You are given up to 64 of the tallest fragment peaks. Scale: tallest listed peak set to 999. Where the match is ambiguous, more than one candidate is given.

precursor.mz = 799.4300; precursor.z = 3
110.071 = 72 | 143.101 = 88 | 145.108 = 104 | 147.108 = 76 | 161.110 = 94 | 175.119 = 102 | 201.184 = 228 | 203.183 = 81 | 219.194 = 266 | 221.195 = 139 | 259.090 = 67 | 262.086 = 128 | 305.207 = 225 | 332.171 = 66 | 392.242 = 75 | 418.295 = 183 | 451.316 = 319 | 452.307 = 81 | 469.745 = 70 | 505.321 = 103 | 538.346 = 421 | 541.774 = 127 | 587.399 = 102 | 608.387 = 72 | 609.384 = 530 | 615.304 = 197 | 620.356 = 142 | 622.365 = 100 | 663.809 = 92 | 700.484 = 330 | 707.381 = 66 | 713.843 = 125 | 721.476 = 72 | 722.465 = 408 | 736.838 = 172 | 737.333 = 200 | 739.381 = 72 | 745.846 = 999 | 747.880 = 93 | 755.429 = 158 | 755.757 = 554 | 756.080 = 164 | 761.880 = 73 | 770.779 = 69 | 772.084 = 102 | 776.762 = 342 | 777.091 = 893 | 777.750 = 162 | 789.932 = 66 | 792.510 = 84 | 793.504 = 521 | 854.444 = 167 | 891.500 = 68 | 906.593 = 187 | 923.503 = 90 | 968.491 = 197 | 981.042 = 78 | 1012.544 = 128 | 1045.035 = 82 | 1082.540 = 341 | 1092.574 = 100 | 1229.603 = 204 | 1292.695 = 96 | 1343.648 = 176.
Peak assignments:
y(1) 451.316
y(2) 538.346
y(3) 609.384
y(4) 722.465
y(5) 793.504
y(6) 906.593
b(1) 392.242
b(2) 505.321
b(3) 620.356
b(4) 707.381
b(5) 854.444
b(6) 968.491
b(7) 1082.540
b(8) 1229.603
b(9) 1343.648
First choice: (itraq8)-SIDSFNNFNM(ox)IALASK(itraq8)
Posterior probability: 99%
Modifications: an iTRAQ 8-plex tag on the N-terminus, oxidation on M10 and an iTRAQ 8-plex tag on K16; Monoisotopic mass: 2395.2667 Da; Bonds covered: 15 of 15; Observed mass: 2395.268 Da; Order not shown by the fragments: none

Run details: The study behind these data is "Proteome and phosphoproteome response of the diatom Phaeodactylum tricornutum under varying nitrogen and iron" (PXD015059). Species: Phaeodactylum tricornutum. Sample details: material: cells. Enzymatic digestion was performed using trypsin. MS used: LTQ Orbitrap Velos.